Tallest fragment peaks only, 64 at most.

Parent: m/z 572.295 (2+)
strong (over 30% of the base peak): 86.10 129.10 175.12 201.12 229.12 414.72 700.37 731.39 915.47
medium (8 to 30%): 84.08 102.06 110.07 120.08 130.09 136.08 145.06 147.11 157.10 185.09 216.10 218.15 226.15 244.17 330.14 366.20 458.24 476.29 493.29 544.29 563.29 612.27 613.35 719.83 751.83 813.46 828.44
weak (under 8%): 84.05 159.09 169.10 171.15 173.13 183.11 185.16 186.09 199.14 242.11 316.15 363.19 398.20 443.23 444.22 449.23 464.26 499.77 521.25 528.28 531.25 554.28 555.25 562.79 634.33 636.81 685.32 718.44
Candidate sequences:
- VESPPLC[Propionamide]TAR (70%)
Interpreted peaks:
imm. E-18 84.05
imm. L/I 86.10
imm. E 102.06
int. SP-28 157.10
y1 175.12
int. SP 185.09
a2 201.12
b2 229.12
b3 316.15
y6^2+ 366.20
y7^2+ 414.72
y8-18^2+ 449.23
y8^2+ 458.24
y4 521.25
parent-18^2+ 563.29
y5 634.33
y6 731.39
y7 828.44
y8 915.47

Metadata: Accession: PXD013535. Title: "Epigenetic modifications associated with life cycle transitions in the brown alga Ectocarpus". Sample source (organism): Ectocarpus siliculosus. Sample details: strain: Ec32; material: histones from isolated nuclei; extract: acid-extracted histones, SDS-PAGE gel band, protease digest. Peptides were generated by digestion with trypsin. The instrument was Q Exactive HF-X, and the fragmentation method was HCD.